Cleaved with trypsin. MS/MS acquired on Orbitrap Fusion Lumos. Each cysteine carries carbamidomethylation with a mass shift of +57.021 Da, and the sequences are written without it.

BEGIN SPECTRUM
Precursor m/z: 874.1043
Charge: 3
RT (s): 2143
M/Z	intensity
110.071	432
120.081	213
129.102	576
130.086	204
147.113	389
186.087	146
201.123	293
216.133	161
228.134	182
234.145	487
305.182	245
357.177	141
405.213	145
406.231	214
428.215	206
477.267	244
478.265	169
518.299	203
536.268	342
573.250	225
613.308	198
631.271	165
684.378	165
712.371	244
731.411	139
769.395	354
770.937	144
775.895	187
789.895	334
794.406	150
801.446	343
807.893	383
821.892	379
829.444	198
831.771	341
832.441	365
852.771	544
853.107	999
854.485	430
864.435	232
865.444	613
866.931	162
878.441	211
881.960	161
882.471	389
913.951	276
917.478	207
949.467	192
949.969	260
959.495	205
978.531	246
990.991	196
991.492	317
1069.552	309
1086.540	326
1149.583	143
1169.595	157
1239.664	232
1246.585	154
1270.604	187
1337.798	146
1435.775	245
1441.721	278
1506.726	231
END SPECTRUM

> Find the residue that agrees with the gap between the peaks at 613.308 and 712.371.
The spacing of 99.063 matches valine (V), whose residue mass is 99.068.

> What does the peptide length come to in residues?
26 amino acid residues.

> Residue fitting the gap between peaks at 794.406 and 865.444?
The gap comes to 71.038. The residue that fits is alanine (A), residue mass 71.037.

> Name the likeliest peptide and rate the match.
INRDNVGIM(ox)GFSAGGHLAAM(ox)VATASK (confidence 99%)

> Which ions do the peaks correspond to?
110.071  H immonium
120.081  F immonium
129.102  y1-H2O
130.086  y1-NH3
147.113  y1
186.087  internal AGG
216.133  y2-H2O
228.134  b2
234.145  y2
305.182  y3
406.231  y4
477.267  y5
613.308  b5
684.378  a6
712.371  b6
769.395  b7
794.406  y8
801.446  y9-CH4SO
821.892  b16++
852.771  precursor-CH4SO+++
853.107  precursor-CH4SO+++ M+1
854.485  a8
865.444  y9
878.441  b17++
882.471  b8
913.951  b18++
949.467  b19++
949.969  b19++ M+1
978.531  y10
1086.540  b10
1441.721  b15-CH4SO